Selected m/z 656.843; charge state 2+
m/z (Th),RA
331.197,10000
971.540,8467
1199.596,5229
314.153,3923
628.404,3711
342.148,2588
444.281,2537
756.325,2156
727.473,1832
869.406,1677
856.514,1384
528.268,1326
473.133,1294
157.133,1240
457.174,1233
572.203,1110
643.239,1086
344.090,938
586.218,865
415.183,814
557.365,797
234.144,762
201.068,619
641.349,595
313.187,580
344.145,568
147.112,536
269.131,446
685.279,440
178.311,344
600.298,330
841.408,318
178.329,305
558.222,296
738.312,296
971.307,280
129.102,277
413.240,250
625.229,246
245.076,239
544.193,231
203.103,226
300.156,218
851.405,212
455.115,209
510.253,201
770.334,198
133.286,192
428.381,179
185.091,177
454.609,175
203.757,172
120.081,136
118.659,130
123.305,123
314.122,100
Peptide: IC[Nethylmaleimide]DEVAIIPSK (99%)
Molecular formula: C58H97N13O19S; Matched intensity: 86%; Stretches of unproven order: none
Explained peaks: [(147.11, "y1"), (234.14, "y2"), (331.20, "y3"), (444.28, "y4"), (557.37, "y5"), (628.40, "y6"), (727.47, "y7"), (856.51, "y8"), (971.54, "y9"), (1199.60, "y10"), (600.30, "y10^2+"), (342.15, "b2"), (457.17, "b3"), (586.22, "b4"), (685.28, "b5"), (756.33, "b6"), (869.41, "b7"), (129.10, "y1-18"), (313.19, "y3-18"), (738.31, "b6-18"), (314.15, "a2"), (558.22, "a4"), (841.41, "a7"), (185.09, "internal PS"), (245.08, "internal DE"), (300.16, "internal EVA"), (344.09, "internal C[Nethylmaleimide]D"), (344.15, "internal DEV"), (413.24, "internal EVAI"), (415.18, "internal DEVA"), (473.13, "internal C[Nethylmaleimide]DE"), (572.20, "internal C[Nethylmaleimide]DEV")]

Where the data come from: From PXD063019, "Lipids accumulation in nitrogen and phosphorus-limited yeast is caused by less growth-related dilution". Organisms in this study: Yarrowia lipolytica and Rhodotorula toruloides. The proteins had been digested by trypsin. Fragmentation used: HCD.